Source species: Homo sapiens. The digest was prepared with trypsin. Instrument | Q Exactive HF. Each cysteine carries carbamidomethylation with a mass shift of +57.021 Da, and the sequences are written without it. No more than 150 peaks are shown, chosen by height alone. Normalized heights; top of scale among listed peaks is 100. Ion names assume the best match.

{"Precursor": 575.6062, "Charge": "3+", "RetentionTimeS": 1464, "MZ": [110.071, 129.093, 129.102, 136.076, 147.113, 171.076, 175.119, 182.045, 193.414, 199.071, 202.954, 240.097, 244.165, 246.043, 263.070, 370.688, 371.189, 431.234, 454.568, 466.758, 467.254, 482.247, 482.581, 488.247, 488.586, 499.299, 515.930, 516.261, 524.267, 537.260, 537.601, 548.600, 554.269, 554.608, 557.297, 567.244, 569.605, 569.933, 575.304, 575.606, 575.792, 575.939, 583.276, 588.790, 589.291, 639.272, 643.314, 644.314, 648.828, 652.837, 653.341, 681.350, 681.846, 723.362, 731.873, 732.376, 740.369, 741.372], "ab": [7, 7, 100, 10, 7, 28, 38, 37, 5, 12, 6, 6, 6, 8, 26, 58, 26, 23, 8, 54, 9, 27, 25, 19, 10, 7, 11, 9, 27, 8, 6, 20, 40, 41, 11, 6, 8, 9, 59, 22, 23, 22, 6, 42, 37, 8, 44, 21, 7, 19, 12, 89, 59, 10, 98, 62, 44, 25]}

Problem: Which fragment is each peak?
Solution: y1 at 175.119, y5 at 499.299, y8^2 at 466.758, y9^2 at 524.267, y10^2 at 588.790, y11^2 at 652.837, y12^2 at 681.350, y12^3 at 454.568, y13^2 at 731.873, y14^3 at 537.260, b2 at 263.070, y13-NH3^2 at 723.362, b2-CH4SO at 199.071, parent-CH4SO^3 at 554.269, parent-H2O^3 at 569.605, parent^3 at 575.606, imm(Y) at 136.076, parent-CH4SO^3+i at 554.608, parent^3+i at 575.939, y10^2+i at 589.291, y11^2+i at 653.341, y12^2+i at 681.846, y13^2+i at 732.376

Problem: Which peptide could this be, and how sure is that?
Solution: DM(ox)TGKEDNYRGPAVR
Estimated probability: 99%